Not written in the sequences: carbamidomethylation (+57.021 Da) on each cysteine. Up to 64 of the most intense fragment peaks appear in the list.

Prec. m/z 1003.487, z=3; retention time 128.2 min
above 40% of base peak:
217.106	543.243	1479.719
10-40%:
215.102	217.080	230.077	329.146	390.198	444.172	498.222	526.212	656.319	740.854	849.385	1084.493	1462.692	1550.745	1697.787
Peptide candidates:
#1 DVDNVLANLDEIFAPGQLNHSDQINEK 90%
Modified residues: none | Elemental formula: C129H202N36O47 | Bond coverage: 8 of 26
Annotated peaks: {"y13": 1479.72, "b5": 543.24, "y3": 390.20, "b2": 215.10, "int VDN": 329.15, "b4": 444.17, "y14": 1550.75, "b5-NH3": 526.21, "y13-NH3": 1462.69, "int DN": 230.08, "b6": 656.32, "y9": 1084.49}

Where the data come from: The sample under study is from Streptococcus mutans serotype C. Sample conditions: material: cytoplasmic membrane; medium: Terleckyj defined medium; genotype: srtA deletion. The protein sample was treated with trypsin for digestion. Measured on Q Exactive HF.